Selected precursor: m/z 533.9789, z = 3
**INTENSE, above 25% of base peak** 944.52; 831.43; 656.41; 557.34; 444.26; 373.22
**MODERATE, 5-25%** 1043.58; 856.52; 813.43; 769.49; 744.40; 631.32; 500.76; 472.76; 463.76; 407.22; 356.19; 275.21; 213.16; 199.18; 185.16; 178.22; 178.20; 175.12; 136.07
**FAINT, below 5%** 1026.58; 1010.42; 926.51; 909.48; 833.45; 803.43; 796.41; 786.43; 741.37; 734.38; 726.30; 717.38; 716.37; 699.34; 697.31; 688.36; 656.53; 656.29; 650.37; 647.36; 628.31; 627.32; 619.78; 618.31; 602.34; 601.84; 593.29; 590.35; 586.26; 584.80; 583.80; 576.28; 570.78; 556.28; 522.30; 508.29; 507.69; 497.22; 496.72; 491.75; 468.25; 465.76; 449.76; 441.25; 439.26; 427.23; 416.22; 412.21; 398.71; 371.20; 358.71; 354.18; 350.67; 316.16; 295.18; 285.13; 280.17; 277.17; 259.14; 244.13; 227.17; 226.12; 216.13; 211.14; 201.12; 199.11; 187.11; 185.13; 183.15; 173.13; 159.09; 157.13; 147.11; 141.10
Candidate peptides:
* K(+114.04)QYPISLVLAPTR (confident)
Calculated monoisotopic mass: 1598.9144 Da; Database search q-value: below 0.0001; Stretches of unproven order: K1-Q2, Y3-P4, P11-T12
Identified fragments:
- y5, 557.34
- y4, 444.26
- b7, 944.52
- y3, 373.22
- y6, 656.41
- b6, 831.43
- b6-H2O, 813.43
- y8, 856.52
- b8, 1043.58
- b6-H2O^2+, 407.22
- b5, 744.40
- y3-NH3, 356.19
- Y immonium, 136.07
- int. LV-CO, 185.16
- y1, 175.12
- b7-H2O^2+, 463.76
- y7, 769.49
- b4, 631.32
- int. LV, 213.16
- b7^2+, 472.76
- b6^2+, 416.22
- b7-H2O, 926.51
- y3^2+, 187.11
- y4-NH3, 427.23
- int. IS-CO, 173.13
- b2, 371.20
- b4^2+, 316.16
- int. IS, 201.12
- int. PI-CO, 183.15
- int. LA, 185.13
- int. LA-CO, 157.13
- b2-NH3, 354.18
- int. PT, 199.11
- b8^2+, 522.30
- int. PI, 211.14

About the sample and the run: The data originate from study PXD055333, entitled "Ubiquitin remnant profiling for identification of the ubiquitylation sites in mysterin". The material is from Homo sapiens. For digestion, trypsin was used. Run on Orbitrap Fusion Lumos, fragmented with HCD.